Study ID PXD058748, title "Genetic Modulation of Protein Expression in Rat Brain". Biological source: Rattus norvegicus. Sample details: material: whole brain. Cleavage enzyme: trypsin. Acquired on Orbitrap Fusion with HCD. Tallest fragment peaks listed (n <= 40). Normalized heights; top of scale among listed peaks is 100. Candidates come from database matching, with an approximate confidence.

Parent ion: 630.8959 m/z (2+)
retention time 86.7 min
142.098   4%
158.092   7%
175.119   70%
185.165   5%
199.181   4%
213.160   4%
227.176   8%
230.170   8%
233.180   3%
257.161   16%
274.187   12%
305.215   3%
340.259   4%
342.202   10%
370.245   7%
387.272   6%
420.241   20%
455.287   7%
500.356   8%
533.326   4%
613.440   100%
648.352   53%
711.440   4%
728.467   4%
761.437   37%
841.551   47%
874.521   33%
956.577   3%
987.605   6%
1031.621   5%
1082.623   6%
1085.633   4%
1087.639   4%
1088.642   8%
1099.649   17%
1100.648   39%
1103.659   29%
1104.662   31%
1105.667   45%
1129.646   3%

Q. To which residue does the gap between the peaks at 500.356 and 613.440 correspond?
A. It works out to 113.084, which fits leucine or isoleucine (L/I) (residue mass 113.084).

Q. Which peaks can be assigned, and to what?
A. 613.440: y5, 175.119: y1, 648.352: b3, 841.551: y7, 761.437: b4, 874.521: b5, 420.241: b1, 257.161: y2-NH3, 274.187: y2, 342.202: IDI internal, 500.356: y4, 227.176: IL internal, 455.287: IDIL internal, 158.092: y1-NH3, 370.245: y3-NH3, 387.272: y3, 987.605: b6, 185.165: IV-CO internal, 533.326: b2, 728.467: y6, 213.160: IV internal, 199.181: IL-CO internal, 340.259: ILI internal, 711.440: y6-NH3, 305.215: whole tag

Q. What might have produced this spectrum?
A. [TMTpro]-DIDILIVR
Match probability: 0.99

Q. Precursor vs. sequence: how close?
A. That is an error of -0.1 ppm, since the calculated m/z is 630.8960.

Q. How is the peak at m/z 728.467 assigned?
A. m/z 728.467 is labelled y6, which refers to the last 6 residues (DILIVR), charge 1+.

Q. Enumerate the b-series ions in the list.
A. b1, b2, b3, b4, b5 and b6.